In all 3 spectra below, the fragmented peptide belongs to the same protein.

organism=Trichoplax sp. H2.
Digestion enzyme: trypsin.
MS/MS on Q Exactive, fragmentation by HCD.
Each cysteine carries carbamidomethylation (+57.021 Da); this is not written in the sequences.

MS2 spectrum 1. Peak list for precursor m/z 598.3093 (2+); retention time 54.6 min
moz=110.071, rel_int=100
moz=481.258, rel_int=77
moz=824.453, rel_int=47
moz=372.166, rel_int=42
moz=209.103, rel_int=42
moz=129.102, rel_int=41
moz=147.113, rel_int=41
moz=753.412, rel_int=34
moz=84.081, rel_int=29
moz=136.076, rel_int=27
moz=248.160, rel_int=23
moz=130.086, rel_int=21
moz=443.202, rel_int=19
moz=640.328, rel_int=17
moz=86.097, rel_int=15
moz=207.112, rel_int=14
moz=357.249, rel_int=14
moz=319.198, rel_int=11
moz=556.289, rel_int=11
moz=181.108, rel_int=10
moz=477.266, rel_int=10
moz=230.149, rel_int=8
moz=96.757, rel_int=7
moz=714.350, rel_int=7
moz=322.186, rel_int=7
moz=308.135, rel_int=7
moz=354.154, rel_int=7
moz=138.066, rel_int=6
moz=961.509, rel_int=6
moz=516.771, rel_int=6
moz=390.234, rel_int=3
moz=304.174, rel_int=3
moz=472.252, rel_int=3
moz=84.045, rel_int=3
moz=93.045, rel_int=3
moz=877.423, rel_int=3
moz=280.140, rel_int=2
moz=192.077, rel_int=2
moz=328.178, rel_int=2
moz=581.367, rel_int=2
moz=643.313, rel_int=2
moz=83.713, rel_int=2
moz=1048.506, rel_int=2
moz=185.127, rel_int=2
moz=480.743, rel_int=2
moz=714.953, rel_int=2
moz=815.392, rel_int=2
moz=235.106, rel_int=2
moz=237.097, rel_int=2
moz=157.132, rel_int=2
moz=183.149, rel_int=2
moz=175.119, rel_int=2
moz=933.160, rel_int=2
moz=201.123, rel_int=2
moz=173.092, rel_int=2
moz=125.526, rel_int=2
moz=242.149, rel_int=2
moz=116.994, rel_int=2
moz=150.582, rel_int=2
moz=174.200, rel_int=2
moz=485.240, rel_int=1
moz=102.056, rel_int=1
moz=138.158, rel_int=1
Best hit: YAHAIYSAATK
Assignment confidence: 99%
Peak identities: 147.113 (y1); 248.160 (y2); 319.198 (y3); 390.234 (y4); 477.266 (y5); 640.328 (y6); 753.412 (y7); 824.453 (y8); 961.509 (y9); 481.258 (y9++); 516.771 (y10++); 235.106 (b2); 372.166 (b3); 443.202 (b4); 556.289 (b5); 877.423 (b8); 129.102 (y1-H2O); 130.086 (y1-NH3); 230.149 (y2-H2O); 472.252 (y9-H2O++); 354.154 (b3-H2O); 207.112 (a2); 157.132 (internal AI-CO); 173.092 (internal AT); 181.108 (internal AH-CO); 185.127 (internal AI); 209.103 (internal AH); 280.140 (internal AHA); 322.186 (internal HAI); 84.081 (imm. K-NH3); 86.097 (imm. L/I); 110.071 (imm. H); 136.076 (imm. Y)

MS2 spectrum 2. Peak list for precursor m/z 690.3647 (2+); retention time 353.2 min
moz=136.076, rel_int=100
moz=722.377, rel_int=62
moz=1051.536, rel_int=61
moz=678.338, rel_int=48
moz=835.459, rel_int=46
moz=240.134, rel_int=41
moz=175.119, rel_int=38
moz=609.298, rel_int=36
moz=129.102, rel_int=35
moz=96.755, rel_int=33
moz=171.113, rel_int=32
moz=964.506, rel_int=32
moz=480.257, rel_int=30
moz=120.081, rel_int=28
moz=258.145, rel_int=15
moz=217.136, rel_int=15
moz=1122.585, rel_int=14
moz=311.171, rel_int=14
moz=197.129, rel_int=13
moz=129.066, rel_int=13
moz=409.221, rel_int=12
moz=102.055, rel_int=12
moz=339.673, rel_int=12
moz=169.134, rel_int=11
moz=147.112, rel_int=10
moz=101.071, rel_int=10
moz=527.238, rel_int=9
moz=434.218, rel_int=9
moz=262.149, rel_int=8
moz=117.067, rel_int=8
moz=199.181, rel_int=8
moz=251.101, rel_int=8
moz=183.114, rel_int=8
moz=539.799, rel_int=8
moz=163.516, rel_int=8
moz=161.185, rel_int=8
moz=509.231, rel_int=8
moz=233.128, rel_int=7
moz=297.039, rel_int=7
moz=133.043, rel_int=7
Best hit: LGSASEIIEAFSR
Assignment confidence: 99%
Peak identities: 175.119 (y1); 262.149 (y2); 409.221 (y3); 480.257 (y4); 609.298 (y5); 722.377 (y6); 835.459 (y7); 964.506 (y8); 1051.536 (y9); 1122.585 (y10); 171.113 (b2); 258.145 (b3); 240.134 (b3-H2O); 311.171 (b4-H2O); 527.238 (b6-H2O); 102.055 (imm. E); 120.081 (imm. F)

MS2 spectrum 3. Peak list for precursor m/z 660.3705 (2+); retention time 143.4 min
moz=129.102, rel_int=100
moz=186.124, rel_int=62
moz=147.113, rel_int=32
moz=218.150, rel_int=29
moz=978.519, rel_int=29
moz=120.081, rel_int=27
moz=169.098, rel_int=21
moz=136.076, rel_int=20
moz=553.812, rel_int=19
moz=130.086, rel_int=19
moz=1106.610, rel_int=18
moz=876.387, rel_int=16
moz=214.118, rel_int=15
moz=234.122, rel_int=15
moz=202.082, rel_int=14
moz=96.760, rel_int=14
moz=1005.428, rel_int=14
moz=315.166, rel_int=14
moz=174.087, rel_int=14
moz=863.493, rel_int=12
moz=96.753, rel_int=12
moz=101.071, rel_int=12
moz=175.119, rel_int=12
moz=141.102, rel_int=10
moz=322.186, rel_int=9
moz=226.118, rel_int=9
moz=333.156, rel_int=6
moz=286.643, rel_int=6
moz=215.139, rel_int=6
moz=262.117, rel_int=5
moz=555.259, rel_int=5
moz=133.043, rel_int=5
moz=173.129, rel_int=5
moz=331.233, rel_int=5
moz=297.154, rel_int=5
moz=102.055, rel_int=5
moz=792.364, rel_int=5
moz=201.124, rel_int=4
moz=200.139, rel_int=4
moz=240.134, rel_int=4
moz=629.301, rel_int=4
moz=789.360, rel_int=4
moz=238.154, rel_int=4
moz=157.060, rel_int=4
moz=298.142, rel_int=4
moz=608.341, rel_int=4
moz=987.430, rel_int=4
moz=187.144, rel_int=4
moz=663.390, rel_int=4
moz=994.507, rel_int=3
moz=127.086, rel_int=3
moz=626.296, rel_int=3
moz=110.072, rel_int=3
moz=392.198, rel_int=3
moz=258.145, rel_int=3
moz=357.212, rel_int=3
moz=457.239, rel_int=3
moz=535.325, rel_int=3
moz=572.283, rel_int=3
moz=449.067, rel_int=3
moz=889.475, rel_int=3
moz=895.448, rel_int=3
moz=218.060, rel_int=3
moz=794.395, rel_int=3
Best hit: NVKDSLQGFIAK
Assignment confidence: 99%
Peak identities: 147.113 (y1); 218.150 (y2); 331.233 (y3); 535.325 (y5); 663.390 (y6); 863.493 (y8); 978.519 (y9); 1106.610 (y10); 553.812 (y10++); 214.118 (b2); 457.239 (b4); 129.102 (y1-H2O); 130.086 (y1-NH3); 200.139 (y2-H2O); 201.124 (y2-NH3); 186.124 (a2); 333.156 (internal QGF); 101.071 (imm. Q); 120.081 (imm. F)

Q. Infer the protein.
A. Oligomycin sensitivity conferral protein (TRIADDRAFT_63937, B3RXR9, Trichoplax adhaerens).

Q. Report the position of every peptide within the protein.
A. YAHAIYSAATK (50-60), LGSASEIIEAFSR (128-140), NVKDSLQGFIAK (166-177).

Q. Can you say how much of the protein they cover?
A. The coverage comes to 36 of 223 residues, or 16%.